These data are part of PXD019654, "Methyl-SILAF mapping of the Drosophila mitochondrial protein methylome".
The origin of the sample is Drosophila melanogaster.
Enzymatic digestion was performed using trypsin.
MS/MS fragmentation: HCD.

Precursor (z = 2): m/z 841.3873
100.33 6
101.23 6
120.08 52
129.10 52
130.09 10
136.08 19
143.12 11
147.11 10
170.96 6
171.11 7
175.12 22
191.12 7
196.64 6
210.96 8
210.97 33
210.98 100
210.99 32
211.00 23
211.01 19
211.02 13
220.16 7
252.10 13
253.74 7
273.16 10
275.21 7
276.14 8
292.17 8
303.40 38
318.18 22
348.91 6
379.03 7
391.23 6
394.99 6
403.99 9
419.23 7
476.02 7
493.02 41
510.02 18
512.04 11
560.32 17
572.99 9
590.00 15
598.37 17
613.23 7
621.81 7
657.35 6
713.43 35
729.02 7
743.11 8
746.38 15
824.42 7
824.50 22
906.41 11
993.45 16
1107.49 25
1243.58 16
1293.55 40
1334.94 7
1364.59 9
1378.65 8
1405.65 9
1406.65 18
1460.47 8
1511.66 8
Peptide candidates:
1. GIFAGENSC[Carbamidomethyl]GEGQTVR (firm)
PTMs: carbamidomethylation on C9 | Molecular formula: C68H108N22O26S | Calculated mass: 1680.7526 Da | Share of listed intensity explained: 25% | Bond coverage: 9 of 15 | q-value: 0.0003 | Species: Drosophila melanogaster | Order not fixed by the main ion series: G1-I2, G5-E6, G10-E11, G12-V15
Fragment matches:
- y1, 175.12
- y5, 560.32
- y7, 746.38
- y8, 906.41
- y9, 993.45
- y10, 1107.49
- y12, 1293.55
- y13, 1364.59
- y14, 1511.66
- b2, 171.11
- b3, 318.18
- a2, 143.12
- imm. F, 120.08